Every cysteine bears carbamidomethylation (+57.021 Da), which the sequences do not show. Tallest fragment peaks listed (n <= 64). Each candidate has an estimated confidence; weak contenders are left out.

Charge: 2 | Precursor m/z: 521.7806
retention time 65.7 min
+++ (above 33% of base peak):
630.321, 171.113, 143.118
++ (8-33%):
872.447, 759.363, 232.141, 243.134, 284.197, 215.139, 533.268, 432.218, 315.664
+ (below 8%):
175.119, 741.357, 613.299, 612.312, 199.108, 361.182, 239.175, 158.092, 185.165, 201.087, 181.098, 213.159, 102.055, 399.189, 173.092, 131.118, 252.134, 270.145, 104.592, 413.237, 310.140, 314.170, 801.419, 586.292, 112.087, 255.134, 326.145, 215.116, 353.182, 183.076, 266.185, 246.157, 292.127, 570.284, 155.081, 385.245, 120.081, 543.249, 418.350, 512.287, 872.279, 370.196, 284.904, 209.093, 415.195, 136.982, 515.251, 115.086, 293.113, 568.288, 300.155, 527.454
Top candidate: AVLEPTAEGR [very strong, 99%]
Molecular formula: C44H75N13O16
Precursor mass error: +1.1 ppm
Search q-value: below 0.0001
Protein: Pyruvate dehydrogenase E1 component (aceE, A0ABR4RFW5)
Location: 494-503
Taxon: Bordetella bronchiseptica
Residues the ladder does not order: A1-V2
Marked peaks:
- 175.119: y1
- 232.141: y2
- 361.182: y3
- 432.218: y4
- 533.268: y5
- 630.321: y6
- 315.664: y6(2+)
- 759.363: y7
- 872.447: y8
- 171.113: b2
- 284.197: b3
- 413.237: b4
- 158.092: y1-17
- 215.116: y2-17
- 415.195: y4-17
- 612.312: y6-18
- 613.299: y6-17
- 741.357: y7-18
- 266.185: b3-18
- 143.118: a2
- 385.245: a4
- 155.081: int. TA-18
- 173.092: int. TA
- 181.098: int. PT-18
- 183.076: int. AE-18
- 185.165: int. VL-28
- 199.108: int. PT
- 201.087: int. AE
- 213.159: int. VL
- 215.139: int. LE-28
- 243.134: int. LE
- 252.134: int. PTA-18
- 270.145: int. PTA
- 399.189: int. EPTA
- 102.055: imm E
- 112.087: imm R-17

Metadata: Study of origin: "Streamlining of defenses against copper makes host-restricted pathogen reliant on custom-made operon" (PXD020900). Taxon: Bordetella bronchiseptica. Sample conditions: material: cells; medium: Stainer-Scholte medium. Digestion of the proteins employed trypsin. Run on Q Exactive.